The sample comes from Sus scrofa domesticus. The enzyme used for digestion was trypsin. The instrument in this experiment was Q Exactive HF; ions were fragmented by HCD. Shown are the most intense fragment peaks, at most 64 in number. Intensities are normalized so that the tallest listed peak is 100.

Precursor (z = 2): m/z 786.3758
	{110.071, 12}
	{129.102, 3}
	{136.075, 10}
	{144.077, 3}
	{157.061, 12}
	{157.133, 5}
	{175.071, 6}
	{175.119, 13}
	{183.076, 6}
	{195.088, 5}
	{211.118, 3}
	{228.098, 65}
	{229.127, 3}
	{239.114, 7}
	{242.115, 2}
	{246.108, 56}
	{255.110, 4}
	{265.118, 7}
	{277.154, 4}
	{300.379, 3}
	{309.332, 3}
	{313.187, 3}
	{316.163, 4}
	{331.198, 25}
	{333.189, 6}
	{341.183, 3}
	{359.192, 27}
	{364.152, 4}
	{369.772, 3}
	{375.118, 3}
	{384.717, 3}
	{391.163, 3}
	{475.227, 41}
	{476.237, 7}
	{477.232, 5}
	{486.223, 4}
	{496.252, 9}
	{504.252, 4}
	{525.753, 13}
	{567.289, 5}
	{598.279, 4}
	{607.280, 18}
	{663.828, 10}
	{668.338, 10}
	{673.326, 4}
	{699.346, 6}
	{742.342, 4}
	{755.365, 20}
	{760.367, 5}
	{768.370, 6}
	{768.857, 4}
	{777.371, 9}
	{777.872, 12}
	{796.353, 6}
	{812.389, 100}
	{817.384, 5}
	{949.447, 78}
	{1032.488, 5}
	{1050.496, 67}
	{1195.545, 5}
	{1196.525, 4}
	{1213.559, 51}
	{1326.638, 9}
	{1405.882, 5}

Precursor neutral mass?
From (m/z − 1.00728) × 2 we get 1570.737 Da.

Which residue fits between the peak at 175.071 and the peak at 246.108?
The gap is 71.037, which matches alanine (A), residue mass 71.037.

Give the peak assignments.
imm. H	110.071
imm. Y	136.075
b2-H2O+	157.061
b2+	175.071
y1+	175.119
HG internal	195.088
TH-CO internal	211.118
b3-H2O+	228.098
y2-NH3+	229.127
TH internal	239.114
b3+	246.108
YT internal	265.118
IY internal	277.154
y3-NH3+	316.163
a4+	331.198
y3+	333.189
b4-H2O+	341.183
b4+	359.192
y9++	475.227
y4+	496.252
b5-H2O+	504.252
y10++	525.753
y5+	567.289
y11-H2O++	598.279
y11++	607.280
y12++	663.828
y6+	668.338
y13++	699.346
b7-H2O+	742.342
y7+	755.365
b7+	760.367
p-H2O++	777.371
p-NH3++	777.872
y8+	812.389
b8+	817.384
y9+	949.447
y10-H2O+	1032.488
y10+	1050.496
y11-H2O+	1195.545
y11-NH3+	1196.525
y11+	1213.559
y12+	1326.638

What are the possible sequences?
SSAIYTHGSTAYSAR, probability 0.99

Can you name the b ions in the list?
b2, b3, b4, b7 and b8.